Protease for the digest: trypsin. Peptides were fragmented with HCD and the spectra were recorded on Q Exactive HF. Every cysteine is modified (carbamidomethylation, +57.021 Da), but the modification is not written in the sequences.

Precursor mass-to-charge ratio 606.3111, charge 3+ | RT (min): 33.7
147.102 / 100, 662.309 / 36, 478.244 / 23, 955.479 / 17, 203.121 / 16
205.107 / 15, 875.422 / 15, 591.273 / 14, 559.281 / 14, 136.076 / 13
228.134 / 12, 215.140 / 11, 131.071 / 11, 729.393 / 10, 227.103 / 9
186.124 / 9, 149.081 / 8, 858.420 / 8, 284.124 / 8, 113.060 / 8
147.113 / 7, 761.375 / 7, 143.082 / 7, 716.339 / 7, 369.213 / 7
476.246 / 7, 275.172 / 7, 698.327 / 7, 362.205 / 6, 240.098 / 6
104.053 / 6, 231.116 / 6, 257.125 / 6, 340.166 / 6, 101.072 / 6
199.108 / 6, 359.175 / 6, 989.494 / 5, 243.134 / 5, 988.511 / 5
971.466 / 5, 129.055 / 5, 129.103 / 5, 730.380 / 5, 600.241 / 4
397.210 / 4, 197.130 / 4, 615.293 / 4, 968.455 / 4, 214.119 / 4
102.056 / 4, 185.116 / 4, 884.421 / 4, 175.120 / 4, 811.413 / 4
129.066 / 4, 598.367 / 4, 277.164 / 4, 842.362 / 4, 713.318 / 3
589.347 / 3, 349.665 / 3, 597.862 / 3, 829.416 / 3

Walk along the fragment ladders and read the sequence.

Precursor: m/z 606.3111; charge: 3+; neutral mass: 1815.911 Da.

y series, C-terminal end first, starting from the mass of water plus a proton (19.018):
y1 147.113: +128.095 = K
y? 275.172: +128.059 = maybe Q, or A + G; order not shown
y? 362.205: +87.033 = S
y? 476.246: +114.041 = N
y? 591.273: +115.027 = D
y? 662.309: +71.036 = A
y? 761.375: +99.066 = V
y? 875.422: +114.047 = N
y? 988.511: +113.089 = L/I
The last y ion falls 828.41 short of MH+, which corresponds to unidentified residues

b ions read from the N-terminal end; the starting point is a proton (1.007):
b2 231.116: +230.109 = maybe E + T, or M + V; order not shown
b3 359.175: +128.059 = Q
b5 615.293: +256.118 = possibly Q + Q
b6 716.339: +101.046 = T
b7 829.416: +113.077 = L/I

These steps get as far as (230.109 Da)Q(256.118 Da)TLLNVADNS(128.059 Da)K, leaving the gaps open. Each L may be isoleucine.

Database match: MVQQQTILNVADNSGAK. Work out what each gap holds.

230.109 Da is MV, whose residues add up to 230.109.
256.118 Da is QQ, whose residues add up to 256.117.
128.059 Da is GA, whose residues add up to 128.059.
The peptide's calculated mass is 1815.915 Da.

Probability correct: 99%
Fragment ions: [(101.072, "imm. Q"), (104.053, "imm. M"), (129.103, "y1-H2O"), (147.113, "y1"), (203.121, "a2"), (231.116, "b2"), (275.172, "y3"), (359.175, "b3"), (362.205, "y4"), (476.246, "y5"), (591.273, "y6"), (615.293, "b5"), (662.309, "y7"), (698.327, "b6-H2O"), (716.339, "b6"), (761.375, "y8"), (811.413, "b7-H2O"), (829.416, "b7"), (875.422, "y9"), (988.511, "y10")]